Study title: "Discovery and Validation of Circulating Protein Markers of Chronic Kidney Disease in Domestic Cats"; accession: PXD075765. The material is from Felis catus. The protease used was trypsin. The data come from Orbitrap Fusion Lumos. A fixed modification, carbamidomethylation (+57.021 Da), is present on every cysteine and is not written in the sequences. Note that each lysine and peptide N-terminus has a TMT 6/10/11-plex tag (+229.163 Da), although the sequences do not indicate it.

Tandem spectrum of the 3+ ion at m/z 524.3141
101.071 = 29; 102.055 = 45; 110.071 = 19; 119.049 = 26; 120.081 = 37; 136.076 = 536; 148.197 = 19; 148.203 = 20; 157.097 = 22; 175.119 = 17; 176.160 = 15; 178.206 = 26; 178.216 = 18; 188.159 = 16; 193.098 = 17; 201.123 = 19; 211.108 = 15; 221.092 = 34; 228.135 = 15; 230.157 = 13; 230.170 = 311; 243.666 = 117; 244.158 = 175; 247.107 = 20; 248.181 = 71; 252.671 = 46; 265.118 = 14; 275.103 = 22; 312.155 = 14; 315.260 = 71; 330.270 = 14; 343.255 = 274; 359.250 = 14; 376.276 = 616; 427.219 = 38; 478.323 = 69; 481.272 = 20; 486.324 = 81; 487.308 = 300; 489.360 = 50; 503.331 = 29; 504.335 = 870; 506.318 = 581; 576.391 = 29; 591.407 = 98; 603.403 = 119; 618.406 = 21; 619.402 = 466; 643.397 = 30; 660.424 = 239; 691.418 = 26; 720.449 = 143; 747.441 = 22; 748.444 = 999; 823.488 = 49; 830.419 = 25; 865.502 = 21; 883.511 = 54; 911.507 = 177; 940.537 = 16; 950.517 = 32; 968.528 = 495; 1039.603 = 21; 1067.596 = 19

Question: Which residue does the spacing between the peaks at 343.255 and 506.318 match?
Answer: Gap of 163.063 observed, consistent with residue mass 163.063 for tyrosine (Y).

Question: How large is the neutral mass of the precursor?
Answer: The neutral mass is 1569.920 Da, from (m/z − 1.00728) × 3.

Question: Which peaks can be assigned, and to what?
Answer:
m/z 376.28: y1
m/z 504.34: y2
m/z 252.67: y2^2+
m/z 603.40: y3
m/z 660.42: y4
m/z 823.49: y5
m/z 343.26: b1
m/z 506.32: b2
m/z 619.40: b3
m/z 748.44: b4
m/z 911.51: b5
m/z 968.53: b6
m/z 1067.60: b7
m/z 359.25: y1-NH3
m/z 486.32: y2-H2O
m/z 487.31: y2-NH3
m/z 244.16: y2-NH3^2+
m/z 643.40: y4-NH3
m/z 950.52: b6-H2O
m/z 315.26: a1
m/z 478.32: a2
m/z 591.41: a3
m/z 720.45: a4
m/z 883.51: a5
m/z 940.54: a6
m/z 1039.60: a7
m/z 157.10: int GV
m/z 193.10: int YG-CO
m/z 221.09: int YG
m/z 228.14: int VQ
m/z 101.07: immonium Q
m/z 102.06: immonium E
m/z 136.08: immonium Y
m/z 230.17: whole tag

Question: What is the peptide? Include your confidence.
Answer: {"LYIEYGVQK": 0.99}

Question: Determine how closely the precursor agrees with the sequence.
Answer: The theoretical m/z is 524.3130, which gives an error of +2.1 ppm.

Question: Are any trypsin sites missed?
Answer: No site was missed.